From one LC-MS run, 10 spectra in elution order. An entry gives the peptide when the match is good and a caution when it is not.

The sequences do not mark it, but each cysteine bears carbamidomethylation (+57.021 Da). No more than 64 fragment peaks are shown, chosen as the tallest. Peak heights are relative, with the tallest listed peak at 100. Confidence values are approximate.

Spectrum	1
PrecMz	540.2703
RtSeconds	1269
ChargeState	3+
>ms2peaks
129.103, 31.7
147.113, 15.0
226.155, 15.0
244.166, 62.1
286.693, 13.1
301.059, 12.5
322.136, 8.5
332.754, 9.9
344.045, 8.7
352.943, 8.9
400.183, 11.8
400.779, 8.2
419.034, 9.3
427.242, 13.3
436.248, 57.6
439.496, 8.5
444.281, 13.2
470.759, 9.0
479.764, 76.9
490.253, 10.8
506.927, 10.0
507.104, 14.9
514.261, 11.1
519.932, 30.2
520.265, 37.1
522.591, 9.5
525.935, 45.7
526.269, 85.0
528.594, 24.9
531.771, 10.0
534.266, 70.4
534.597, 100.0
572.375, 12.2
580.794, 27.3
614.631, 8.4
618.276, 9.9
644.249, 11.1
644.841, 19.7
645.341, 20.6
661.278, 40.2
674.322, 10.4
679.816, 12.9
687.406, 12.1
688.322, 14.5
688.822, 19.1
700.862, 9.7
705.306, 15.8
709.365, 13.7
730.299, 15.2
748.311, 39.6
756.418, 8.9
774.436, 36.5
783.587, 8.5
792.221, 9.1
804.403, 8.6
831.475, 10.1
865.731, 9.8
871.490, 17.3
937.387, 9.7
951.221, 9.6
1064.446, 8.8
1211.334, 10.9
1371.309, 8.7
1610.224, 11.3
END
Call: [Carbamyl]-GTEKSDSPSDKSLPK [70%] or something unlisted [30%]
Fragment ions: 147.11 -> y1 | 244.17 -> y2 | 444.28 -> y4 | 572.38 -> y5 | 286.69 -> y5^2 | 687.41 -> y6 | 774.44 -> y7 | 871.49 -> y8 | 436.25 -> y8^2 | 479.76 -> y9^2 | 580.79 -> y11^2 | 644.84 -> y12^2 | 709.37 -> y13^2 | 506.93 -> y14^3 | 661.28 -> b6 | 748.31 -> b7 | 688.32 -> b13^2 | 129.10 -> y1-H2O | 226.16 -> y2-H2O | 756.42 -> y7-H2O | 427.24 -> y8-H2O^2 | 470.76 -> y9-H2O^2 | 644.25 -> b6-NH3 | 322.14 -> b6-H2O^2 | 730.30 -> b7-H2O | 534.27 -> p-H2O^3 | 534.60 -> p-NH3^3 | 645.34 -> y12^2 isotope | 688.82 -> b13^2 isotope

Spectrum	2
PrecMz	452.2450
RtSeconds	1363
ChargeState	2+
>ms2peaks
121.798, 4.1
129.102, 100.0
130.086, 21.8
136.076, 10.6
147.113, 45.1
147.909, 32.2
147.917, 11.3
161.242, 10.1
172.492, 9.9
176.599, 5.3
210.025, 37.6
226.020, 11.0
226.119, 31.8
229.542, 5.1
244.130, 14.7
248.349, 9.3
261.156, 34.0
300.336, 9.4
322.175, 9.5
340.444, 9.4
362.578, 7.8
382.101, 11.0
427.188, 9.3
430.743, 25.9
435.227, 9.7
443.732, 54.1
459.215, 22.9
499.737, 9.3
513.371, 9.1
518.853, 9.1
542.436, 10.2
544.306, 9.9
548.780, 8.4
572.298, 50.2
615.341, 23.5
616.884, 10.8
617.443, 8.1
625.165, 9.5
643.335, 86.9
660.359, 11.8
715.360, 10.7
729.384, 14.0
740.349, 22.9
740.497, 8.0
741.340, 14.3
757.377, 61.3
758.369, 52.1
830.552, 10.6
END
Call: [Carbamyl]-RVCLANK [80%] or something unlisted [20%]
Fragment ions: 147.11 -> y1 | 261.16 -> y2 | 459.22 -> b3 | 572.30 -> b4 | 643.34 -> b5 | 322.18 -> b5^2 | 757.38 -> b6 | 129.10 -> y1-H2O | 130.09 -> y1-NH3 | 244.13 -> y2-NH3 | 740.35 -> b6-NH3 | 544.31 -> a4 | 615.34 -> a5 | 729.38 -> a6 | 443.73 -> p-NH3^2

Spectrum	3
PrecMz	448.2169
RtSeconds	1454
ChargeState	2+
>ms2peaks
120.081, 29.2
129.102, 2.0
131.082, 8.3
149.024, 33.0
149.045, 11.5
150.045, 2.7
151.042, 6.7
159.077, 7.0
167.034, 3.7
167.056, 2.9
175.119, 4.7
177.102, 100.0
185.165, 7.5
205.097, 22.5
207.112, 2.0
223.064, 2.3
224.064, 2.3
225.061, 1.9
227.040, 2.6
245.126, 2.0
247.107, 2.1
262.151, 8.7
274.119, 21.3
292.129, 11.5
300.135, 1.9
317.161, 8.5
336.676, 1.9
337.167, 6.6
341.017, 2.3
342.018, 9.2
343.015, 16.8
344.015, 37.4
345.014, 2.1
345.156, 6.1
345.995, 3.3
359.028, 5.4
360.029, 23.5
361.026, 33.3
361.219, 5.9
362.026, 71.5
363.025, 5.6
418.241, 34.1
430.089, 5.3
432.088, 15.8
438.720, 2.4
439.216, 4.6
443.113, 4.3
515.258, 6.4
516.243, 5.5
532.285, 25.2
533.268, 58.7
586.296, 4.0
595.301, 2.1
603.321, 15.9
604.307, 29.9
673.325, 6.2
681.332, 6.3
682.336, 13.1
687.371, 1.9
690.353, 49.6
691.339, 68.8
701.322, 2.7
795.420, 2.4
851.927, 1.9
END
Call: GFSAN[Deamidated]GVSR [99%]
Mods: deamidation on N5; Error: -0.3 ppm; Intensity explained: 50%; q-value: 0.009; Protein's organism: Dehalococcoides mccartyi
Fragment ions: 175.12 -> y1 | 262.15 -> y2 | 361.22 -> y3 | 418.24 -> y4 | 533.27 -> y5 | 604.31 -> y6 | 691.34 -> y7 | 205.10 -> b2 | 292.13 -> b3 | 245.13 -> y2-NH3 | 515.26 -> y5-H2O | 516.24 -> y5-NH3 | 586.30 -> y6-H2O | 673.33 -> y7-H2O | 337.17 -> y7-H2O^2 | 274.12 -> b3-H2O | 345.16 -> b4-H2O | 177.10 -> a2 | 439.22 -> p-H2O^2 | 131.08 -> int. SA-CO | 159.08 -> int. SA | 120.08 -> immonium F

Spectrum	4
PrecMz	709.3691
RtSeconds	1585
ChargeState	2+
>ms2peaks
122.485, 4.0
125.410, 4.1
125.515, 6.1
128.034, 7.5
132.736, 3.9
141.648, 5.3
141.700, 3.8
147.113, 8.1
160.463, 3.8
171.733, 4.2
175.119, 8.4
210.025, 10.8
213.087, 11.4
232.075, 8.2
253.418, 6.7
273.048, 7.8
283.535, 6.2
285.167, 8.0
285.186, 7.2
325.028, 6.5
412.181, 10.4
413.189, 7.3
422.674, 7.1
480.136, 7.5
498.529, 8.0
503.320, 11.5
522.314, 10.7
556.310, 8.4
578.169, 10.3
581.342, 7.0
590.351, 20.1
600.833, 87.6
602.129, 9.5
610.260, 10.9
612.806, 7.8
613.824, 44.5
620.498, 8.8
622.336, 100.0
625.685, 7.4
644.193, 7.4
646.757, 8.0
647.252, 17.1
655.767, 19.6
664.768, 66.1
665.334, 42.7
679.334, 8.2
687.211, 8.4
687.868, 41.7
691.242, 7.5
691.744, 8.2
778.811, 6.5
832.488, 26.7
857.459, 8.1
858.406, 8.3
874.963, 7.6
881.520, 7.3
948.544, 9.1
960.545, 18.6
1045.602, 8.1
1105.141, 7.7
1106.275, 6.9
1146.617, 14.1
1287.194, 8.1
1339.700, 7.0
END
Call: SSPDAQAK[Carbamyl]SGTVVK [90%]
Mods: carbamylation on K8; Error: +2.0 ppm; Intensity explained: 28%; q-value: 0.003; Protein's organism: Dehalococcoides mccartyi
Fragment ions: 147.11 -> y1 | 503.32 -> y5 | 590.35 -> y6 | 832.49 -> y8 | 960.55 -> y9 | 1146.62 -> y11 | 622.34 -> y12^2 | 613.82 -> y12-NH3^2 | 412.18 -> int. PDAQ

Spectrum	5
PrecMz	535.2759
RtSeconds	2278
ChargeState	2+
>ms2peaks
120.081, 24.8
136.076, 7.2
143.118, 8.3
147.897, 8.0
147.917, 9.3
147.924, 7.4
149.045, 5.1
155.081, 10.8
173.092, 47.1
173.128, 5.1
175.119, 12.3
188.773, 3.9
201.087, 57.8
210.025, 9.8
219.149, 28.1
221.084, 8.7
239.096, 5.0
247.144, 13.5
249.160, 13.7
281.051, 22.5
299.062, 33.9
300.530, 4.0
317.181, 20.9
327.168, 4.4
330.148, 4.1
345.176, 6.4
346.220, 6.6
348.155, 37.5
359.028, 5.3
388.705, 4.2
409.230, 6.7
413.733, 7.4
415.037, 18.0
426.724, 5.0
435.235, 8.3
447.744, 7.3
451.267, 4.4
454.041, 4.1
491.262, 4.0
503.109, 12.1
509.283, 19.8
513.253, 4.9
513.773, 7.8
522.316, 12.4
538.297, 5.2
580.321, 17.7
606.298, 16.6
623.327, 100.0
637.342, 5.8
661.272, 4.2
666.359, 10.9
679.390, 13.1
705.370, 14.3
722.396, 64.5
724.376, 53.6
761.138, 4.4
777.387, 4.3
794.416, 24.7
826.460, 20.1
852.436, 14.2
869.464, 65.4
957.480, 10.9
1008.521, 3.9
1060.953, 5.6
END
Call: AEFVNYK[Carbamyl]R [90%]
Mods: carbamylation on K7; Error: +1.9 ppm; Intensity explained: 54%; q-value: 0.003; Protein's organism: Dehalococcoides mccartyi
Fragment ions: 175.12 -> y1 | 346.22 -> y2 | 509.28 -> y3 | 623.33 -> y4 | 722.40 -> y5 | 869.46 -> y6 | 435.24 -> y6^2 | 201.09 -> b2 | 348.16 -> b3 | 606.30 -> y4-NH3 | 705.37 -> y5-NH3 | 852.44 -> y6-NH3 | 426.72 -> y6-NH3^2 | 330.15 -> b3-H2O | 173.09 -> a2 | 219.15 -> int. FV-CO | 247.14 -> int. FV | 120.08 -> immonium F | 136.08 -> immonium Y

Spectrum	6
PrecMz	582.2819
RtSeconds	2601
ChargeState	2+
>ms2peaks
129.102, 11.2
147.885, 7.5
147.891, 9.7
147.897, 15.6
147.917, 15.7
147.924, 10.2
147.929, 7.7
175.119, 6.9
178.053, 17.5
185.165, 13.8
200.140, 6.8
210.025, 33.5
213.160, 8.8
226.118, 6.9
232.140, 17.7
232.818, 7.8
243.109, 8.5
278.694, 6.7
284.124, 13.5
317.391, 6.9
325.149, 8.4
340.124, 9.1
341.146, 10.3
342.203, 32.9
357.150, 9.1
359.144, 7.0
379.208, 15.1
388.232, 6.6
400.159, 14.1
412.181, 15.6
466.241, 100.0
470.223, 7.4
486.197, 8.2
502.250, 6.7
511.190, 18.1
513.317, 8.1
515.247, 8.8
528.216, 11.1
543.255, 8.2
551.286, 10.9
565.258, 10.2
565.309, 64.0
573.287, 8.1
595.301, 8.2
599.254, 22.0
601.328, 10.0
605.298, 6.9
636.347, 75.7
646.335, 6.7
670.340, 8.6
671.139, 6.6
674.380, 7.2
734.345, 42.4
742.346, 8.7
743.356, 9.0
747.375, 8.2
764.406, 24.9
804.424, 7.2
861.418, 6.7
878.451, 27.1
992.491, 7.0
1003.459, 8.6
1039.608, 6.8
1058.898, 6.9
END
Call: [Carbamyl]-GANNQAVSFGR [90%]
Mods: carbamylation on the N-terminus; Error: +1.1 ppm; Intensity explained: 46%; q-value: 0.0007; Protein's organism: Dehalococcoides mccartyi
Fragment ions: 175.12 -> y1 | 232.14 -> y2 | 379.21 -> y3 | 466.24 -> y4 | 565.31 -> y5 | 636.35 -> y6 | 764.41 -> y7 | 878.45 -> y8 | 992.49 -> y9 | 400.16 -> b4 | 528.22 -> b5 | 599.25 -> b6 | 747.38 -> y7-NH3 | 861.42 -> y8-NH3 | 511.19 -> b5-NH3 | 243.11 -> int. NQ | 357.15 -> int. NNQ

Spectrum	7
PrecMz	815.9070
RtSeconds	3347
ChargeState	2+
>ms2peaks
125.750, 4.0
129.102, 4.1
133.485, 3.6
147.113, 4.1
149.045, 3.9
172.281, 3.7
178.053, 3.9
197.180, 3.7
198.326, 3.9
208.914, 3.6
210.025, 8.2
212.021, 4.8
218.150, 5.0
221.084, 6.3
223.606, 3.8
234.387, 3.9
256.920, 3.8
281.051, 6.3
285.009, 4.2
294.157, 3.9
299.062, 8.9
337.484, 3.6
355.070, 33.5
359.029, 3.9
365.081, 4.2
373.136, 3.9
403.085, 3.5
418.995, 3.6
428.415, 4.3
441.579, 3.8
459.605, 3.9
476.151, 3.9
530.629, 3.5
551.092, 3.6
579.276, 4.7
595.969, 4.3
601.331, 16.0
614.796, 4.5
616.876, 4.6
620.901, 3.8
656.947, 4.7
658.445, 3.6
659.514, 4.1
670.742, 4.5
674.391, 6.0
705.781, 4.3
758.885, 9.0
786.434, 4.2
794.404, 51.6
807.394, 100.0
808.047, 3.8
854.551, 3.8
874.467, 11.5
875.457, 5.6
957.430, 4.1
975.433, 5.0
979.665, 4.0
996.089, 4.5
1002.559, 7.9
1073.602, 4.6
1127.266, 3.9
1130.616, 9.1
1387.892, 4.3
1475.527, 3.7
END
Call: [Carbamyl]-AAEDAGAKAESIANAAK [85%] or something unlisted [15%]
Mods: carbamylation on the N-terminus; Error: +2.2 ppm; Intensity explained: 40%; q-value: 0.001; Protein's organism: Dehalococcoides mccartyi
Fragment ions: 147.11 -> y1 | 218.15 -> y2 | 674.39 -> y7 | 874.47 -> y9 | 1002.56 -> y10 | 1073.60 -> y11 | 1130.62 -> y12 | 601.33 -> y13^2 | 758.89 -> y16^2 | 957.43 -> b10 | 579.28 -> b12^2 | 614.80 -> b13^2 | 129.10 -> y1-H2O | 807.39 -> p-NH3^2 | 373.14 -> int. EDAG

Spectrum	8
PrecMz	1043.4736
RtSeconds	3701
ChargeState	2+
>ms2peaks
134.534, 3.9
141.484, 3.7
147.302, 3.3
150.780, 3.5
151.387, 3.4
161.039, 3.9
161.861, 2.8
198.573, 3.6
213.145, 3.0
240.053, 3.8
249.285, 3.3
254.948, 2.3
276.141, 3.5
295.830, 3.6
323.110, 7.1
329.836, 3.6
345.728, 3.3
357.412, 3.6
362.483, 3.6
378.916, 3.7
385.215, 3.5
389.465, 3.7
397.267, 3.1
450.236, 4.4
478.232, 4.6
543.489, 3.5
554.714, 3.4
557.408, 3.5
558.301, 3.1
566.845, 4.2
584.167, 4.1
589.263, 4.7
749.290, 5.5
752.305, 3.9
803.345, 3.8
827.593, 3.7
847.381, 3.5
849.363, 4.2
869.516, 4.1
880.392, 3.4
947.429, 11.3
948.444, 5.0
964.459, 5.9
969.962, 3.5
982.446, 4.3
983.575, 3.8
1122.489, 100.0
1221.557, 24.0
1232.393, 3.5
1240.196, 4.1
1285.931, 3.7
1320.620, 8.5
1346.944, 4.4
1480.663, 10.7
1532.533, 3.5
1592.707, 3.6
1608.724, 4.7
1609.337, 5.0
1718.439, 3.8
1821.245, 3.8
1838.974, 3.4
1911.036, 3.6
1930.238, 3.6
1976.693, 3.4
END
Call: ISNYQCVVPTTW[Dioxidation]NCSPK [35%] or something unlisted [65%]
Fragment ions: 1122.49 -> y9 | 1221.56 -> y10 | 1320.62 -> y11 | 1480.66 -> y12 | 1608.72 -> y13 | 478.23 -> b4 | 964.46 -> b8 | 589.26 -> b5-NH3 | 749.29 -> b6-NH3 | 847.38 -> b7-H2O | 947.43 -> b8-NH3 | 450.24 -> a4

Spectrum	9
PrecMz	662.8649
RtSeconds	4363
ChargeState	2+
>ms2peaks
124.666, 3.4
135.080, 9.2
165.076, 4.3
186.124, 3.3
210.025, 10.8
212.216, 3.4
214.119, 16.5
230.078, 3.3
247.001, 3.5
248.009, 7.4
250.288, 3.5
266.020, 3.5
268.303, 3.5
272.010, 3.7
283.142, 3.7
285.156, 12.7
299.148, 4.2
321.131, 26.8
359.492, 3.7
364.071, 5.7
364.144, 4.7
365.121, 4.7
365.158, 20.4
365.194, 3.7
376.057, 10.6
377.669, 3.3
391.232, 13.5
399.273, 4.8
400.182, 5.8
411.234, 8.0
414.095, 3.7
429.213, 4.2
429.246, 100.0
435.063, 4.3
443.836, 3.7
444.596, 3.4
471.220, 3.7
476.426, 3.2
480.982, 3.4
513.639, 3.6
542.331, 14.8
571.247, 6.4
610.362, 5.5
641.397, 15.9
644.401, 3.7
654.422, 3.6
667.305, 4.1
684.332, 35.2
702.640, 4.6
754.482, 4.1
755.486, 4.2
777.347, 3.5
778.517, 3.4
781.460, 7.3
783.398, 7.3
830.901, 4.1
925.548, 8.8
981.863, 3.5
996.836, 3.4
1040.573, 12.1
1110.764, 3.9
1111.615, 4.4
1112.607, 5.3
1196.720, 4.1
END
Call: [Carbamyl]-GIADGNIVIPANK [90%]
Mods: carbamylation on the N-terminus; Error: +0.4 ppm; Intensity explained: 50%; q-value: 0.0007; Protein's organism: Dehalococcoides mccartyi
Fragment ions: 429.25 -> y4 | 542.33 -> y5 | 641.40 -> y6 | 754.48 -> y7 | 925.55 -> y9 | 1040.57 -> y10 | 1111.62 -> y11 | 214.12 -> b2 | 285.16 -> b3 | 400.18 -> b4 | 571.25 -> b6 | 684.33 -> b7 | 783.40 -> b8 | 411.23 -> y4-H2O | 667.31 -> b7-NH3 | 186.12 -> a2 | 283.14 -> int. PAN

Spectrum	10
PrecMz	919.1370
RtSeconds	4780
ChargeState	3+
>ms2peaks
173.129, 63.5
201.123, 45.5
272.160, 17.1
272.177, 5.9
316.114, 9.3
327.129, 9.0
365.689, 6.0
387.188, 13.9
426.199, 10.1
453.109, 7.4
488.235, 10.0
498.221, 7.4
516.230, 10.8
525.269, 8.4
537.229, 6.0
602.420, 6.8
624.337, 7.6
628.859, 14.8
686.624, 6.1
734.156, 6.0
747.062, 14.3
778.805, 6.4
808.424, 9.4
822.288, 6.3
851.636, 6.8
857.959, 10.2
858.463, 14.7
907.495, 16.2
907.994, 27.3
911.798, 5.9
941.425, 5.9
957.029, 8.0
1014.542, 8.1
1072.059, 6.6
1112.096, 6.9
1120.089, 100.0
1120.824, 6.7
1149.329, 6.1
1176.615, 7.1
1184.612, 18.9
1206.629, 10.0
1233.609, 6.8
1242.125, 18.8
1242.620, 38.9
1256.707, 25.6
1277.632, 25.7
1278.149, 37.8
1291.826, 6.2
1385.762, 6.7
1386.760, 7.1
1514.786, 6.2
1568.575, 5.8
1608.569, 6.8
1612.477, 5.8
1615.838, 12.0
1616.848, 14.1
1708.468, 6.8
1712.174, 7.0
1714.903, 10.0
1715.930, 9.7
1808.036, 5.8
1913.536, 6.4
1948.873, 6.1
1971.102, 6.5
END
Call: SLADEPNDVVVTEEPEEEGIKLTLK with an M+1 precursor [99%]
Mods: none; Intensity explained: 73%; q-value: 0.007; Protein's organism: Dehalococcoides mccartyi
Fragment ions: 602.42 -> y5 | 1256.71 -> y11 | 628.86 -> y11^2 | 1385.76 -> y12 | 1514.79 -> y13 | 1615.84 -> y14 | 808.42 -> y14^2 | 1714.90 -> y15 | 857.96 -> y15^2 | 907.50 -> y16^2 | 957.03 -> y17^2 | 1014.54 -> y18^2 | 1120.09 -> y20^2 | 1184.61 -> y21^2 | 1242.13 -> y22^2 | 1277.63 -> y23^2 | 201.12 -> b2 | 272.16 -> b3 | 387.19 -> b4 | 516.23 -> b5 | 941.43 -> b9 | 1233.61 -> y22-NH3^2 | 498.22 -> b5-H2O | 173.13 -> a2 | 488.24 -> a5 | 316.11 -> int. ADE | 327.13 -> int. PND | 426.20 -> int. PNDV | 525.27 -> int. PNDVV | 624.34 -> int. PNDVVV | 858.46 -> y15^2 isotope | 907.99 -> y16^2 isotope | 1242.62 -> y22^2 isotope | 1386.76 -> y12 isotope | 1616.85 -> y14 isotope

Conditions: In terms of species, the sample is from Dehalococcoides mccartyi CBDB1. The study examines how the proteome and the lysine acetylome of the organohalide-respiring bacterium Dehalococcoides mccartyi strain CBDB1 change across growth phases when it grows on 1,2,3-trichlorobenzene. Triplicate cultures were harvested in exponential and stationary phase. A second experiment also covered the inoculum and a control culture without electron acceptor, alongside transcript quantification of reductive dehalogenase genes. Sample details: strain: CBDB1; material: cells; medium: carbonate-buffered synthetic medium with acetate, hydrogen and 1,2,3-trichlorobenzene. The digest was prepared with trypsin.